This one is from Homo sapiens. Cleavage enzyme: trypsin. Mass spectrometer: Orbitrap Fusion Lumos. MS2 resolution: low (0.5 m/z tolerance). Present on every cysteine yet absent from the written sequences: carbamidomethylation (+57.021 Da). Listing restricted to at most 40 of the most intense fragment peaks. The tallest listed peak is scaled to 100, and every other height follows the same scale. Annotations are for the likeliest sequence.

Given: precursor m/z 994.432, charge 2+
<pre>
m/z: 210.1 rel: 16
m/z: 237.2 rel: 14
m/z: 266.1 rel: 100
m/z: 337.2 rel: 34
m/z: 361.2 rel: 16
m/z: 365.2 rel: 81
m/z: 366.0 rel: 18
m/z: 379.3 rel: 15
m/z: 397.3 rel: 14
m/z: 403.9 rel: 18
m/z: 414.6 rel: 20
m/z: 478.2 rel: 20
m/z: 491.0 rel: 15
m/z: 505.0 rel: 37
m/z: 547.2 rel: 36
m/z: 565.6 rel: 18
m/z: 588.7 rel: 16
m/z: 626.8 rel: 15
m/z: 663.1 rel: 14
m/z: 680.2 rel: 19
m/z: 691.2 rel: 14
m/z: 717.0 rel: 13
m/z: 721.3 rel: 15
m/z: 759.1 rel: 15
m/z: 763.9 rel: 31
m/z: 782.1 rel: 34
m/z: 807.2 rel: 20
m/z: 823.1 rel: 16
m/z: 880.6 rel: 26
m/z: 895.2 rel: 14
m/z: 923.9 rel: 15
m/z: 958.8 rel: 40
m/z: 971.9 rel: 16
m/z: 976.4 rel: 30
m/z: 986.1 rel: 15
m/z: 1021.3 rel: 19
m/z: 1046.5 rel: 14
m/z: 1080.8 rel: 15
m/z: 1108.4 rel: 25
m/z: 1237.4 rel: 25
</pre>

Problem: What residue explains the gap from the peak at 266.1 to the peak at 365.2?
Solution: Gap of 99.1 observed, consistent with residue mass 99.1 for valine (V).

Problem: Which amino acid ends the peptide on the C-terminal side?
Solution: Arginine [R].

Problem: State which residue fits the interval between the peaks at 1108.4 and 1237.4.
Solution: Gap 129.0: glutamate (E), residue mass 129.0.

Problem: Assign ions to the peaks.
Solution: {"y4": 547.2, "y8": 1021.3, "y9 +S": 1108.4, "y10 +E": 1237.4, "y17²⁺": 958.8, "b3 +AGH": 266.1, "b4 +V": 365.2, "b5 +L": 478.2, "b7 +SD": 680.2, "b14²⁺": 721.3, "a4": 337.2, "b4 isotope": 366.0}

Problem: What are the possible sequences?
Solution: AGHVLSDAESGCQEGWER (0.99)

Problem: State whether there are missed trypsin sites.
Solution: Zero.

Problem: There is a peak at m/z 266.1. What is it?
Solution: The peak at m/z 266.1 comes from b3, that is, the first 3 residues (AGH), charge 1+.

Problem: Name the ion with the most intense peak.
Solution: The peak at m/z 266.1 is the ion b3, which here means the first 3 residues (AGH), charge 1+.

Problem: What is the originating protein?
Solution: Secretory phospholipase A2 receptor (PLA2R1, Q13018), residues 504 to 521.